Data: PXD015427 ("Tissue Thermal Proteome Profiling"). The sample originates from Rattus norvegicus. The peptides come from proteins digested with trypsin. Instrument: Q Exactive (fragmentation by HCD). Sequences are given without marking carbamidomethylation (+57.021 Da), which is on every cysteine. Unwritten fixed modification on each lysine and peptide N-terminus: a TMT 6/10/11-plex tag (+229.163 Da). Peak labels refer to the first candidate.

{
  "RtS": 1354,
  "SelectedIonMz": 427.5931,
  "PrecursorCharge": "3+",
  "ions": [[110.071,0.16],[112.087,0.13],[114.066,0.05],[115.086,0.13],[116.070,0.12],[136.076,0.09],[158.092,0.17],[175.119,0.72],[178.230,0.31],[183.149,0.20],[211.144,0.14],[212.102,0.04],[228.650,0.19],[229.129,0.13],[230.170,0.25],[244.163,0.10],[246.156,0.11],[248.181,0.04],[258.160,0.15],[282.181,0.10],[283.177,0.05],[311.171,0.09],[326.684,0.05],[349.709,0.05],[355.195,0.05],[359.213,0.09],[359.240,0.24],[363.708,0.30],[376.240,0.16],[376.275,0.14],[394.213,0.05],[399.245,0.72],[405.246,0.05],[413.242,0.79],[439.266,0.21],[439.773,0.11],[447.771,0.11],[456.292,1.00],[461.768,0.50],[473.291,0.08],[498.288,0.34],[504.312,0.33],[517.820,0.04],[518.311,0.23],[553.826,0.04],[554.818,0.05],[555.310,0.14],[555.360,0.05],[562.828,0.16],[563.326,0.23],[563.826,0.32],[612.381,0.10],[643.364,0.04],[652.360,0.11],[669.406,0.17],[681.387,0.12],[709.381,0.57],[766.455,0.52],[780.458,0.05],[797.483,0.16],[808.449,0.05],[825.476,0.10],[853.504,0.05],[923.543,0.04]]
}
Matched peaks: 175.119 y1 +R | 246.156 y2 +A | 359.240 y3 +L | 456.292 y4 +P | 228.650 y4^2 | 555.360 y5 +V | 612.381 y6 +G | 669.406 y7 +G | 766.455 y8 +P | 359.213 b1 +E | 258.160 b2^2 +R | 363.708 b5^2 +PGG | 825.476 b6 +V | 413.242 b6^2 | 461.768 b7^2 +P | 518.311 b8^2 +L | 553.826 b9^2 +A | 158.092 y1-NH3 | 229.129 y2-NH3 | 439.266 y4-NH3 | 498.288 b2-NH3 | 652.360 b4-NH3 | 326.684 b4-NH3^2 | 709.381 b5-NH3 | 355.195 b5-NH3^2 | 808.449 b6-NH3 | 797.483 a6 | 183.149 PL-CO internal | 211.144 PL internal | 212.102 PGG internal | 282.181 PLA internal | 311.171 PGGV internal | 112.087 Imm-R-NH3 | 230.170 tag ion
Top hit: ERPGGVPLAR
Match probability: 99%
Not ruled out: none close
Elemental formula: C53[13C]4H98N17[15N]O15; Cleavages seen: 9 of 9; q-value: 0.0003; Protein: separase (Espl1, D3ZDT7); Location: 1650-1659